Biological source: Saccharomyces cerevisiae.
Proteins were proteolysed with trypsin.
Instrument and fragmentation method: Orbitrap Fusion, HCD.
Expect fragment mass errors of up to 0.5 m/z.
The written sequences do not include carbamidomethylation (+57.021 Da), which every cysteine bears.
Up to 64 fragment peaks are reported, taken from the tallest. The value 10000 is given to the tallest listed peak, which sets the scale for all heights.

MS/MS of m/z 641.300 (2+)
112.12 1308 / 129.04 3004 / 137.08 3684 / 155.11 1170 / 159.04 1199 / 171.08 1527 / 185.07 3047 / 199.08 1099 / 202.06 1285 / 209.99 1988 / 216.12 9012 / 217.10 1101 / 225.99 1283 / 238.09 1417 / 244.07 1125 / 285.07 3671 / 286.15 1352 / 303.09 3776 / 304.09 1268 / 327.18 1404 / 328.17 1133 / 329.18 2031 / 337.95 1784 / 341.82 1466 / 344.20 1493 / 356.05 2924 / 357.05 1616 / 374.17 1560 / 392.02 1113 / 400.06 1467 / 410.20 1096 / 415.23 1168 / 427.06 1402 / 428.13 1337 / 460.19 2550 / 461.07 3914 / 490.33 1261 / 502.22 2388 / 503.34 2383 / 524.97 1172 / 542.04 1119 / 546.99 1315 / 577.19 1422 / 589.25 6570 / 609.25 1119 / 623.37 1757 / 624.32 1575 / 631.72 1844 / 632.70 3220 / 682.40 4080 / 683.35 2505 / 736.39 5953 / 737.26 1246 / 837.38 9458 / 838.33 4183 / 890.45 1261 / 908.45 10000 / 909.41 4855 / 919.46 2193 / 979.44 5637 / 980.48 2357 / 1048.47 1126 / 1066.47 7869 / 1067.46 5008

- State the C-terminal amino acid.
  It is arginine (R).

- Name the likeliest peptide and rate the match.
  TNSAATFSSTER(+10.01)
Probability: 99%

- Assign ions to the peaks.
  185.07 y(1); 415.23 y(3); 502.22 y(4); 589.25 y(5); 736.39 y(6); 837.38 y(7); 908.45 y(8); 979.44 y(9); 490.33 y(9)²⁺; 1066.47 y(10); 216.12 b(2); 303.09 b(3); 374.17 b(4); 1048.47 y(10)-H2O; 199.08 b(2)-NH3; 285.07 b(3)-H2O; 356.05 b(4)-H2O; 632.70 p-H2O²⁺; 737.26 y(6) isotope; 838.33 y(7) isotope; 909.41 y(8) isotope; 980.48 y(9) isotope; 1067.46 y(10) isotope